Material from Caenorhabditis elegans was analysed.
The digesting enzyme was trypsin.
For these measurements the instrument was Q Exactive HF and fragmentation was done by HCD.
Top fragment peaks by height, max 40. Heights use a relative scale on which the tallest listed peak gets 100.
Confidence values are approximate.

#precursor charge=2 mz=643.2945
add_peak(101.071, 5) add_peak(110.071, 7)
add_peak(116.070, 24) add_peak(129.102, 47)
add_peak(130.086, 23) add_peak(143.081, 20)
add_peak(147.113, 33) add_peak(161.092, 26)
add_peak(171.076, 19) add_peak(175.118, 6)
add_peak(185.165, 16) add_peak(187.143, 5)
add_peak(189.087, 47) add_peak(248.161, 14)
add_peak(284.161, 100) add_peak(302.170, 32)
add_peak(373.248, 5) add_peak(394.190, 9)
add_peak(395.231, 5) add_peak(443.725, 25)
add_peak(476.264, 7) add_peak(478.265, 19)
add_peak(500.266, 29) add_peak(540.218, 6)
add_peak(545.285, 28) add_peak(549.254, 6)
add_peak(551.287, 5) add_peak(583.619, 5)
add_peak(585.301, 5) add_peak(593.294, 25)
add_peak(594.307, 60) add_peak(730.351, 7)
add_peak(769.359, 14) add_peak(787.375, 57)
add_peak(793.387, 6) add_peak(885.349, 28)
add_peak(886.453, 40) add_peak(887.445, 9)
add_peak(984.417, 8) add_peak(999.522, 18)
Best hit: STLVGHDT[Phospho]FTK
Reliability: very high, 99%
Molecular formula: C53H85N14O21P; Theoretical neutral mass: 1284.5751 Da; Precursor error: -0.5 ppm; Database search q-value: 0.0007; Source protein: Streptavidin (P22629)
Peak labels: imm. H = 110.07, y1-H2O = 129.10, y1-NH3 = 130.09, y1 = 147.11, a2 = 161.09, b2-H2O = 171.08, b2 = 189.09, y2 = 248.16, b3-H2O = 284.16, b3 = 302.17, y7-H3PO4^2 = 394.19, y3 = 395.23, y8-H3PO4^2 = 443.73, y4-H3PO4 = 478.27, y9-H3PO4^2 = 500.27, y9^2 = 549.25, y5-H3PO4 = 593.29, precursor-H3PO4^2 = 594.31, y6-H3PO4 = 730.35, y7-H3PO4 = 787.38, b8-H3PO4 = 793.39, y7 = 885.35, y8 = 984.42, y9-H3PO4 = 999.52